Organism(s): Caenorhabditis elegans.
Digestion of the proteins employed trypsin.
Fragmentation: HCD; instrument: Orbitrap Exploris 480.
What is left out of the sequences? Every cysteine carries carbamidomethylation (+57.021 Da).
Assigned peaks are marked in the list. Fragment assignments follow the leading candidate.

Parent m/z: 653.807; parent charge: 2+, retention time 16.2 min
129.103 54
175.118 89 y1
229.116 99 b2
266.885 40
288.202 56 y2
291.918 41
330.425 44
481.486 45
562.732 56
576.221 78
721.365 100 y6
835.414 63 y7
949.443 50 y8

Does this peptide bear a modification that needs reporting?
Yes, it has oxidation on M7.

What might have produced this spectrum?
LDENNTM(+15.99)NAIR
Assignment confidence: near certain, 99%

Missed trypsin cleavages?
No, none.

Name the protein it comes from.
Outer kinetochore KNL1 complex subunit knl-1 (knl-1, P34278), residues 233 to 243.

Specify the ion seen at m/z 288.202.
The ion y2 accounts for m/z 288.202: the last 2 residues (IR), charge 1+.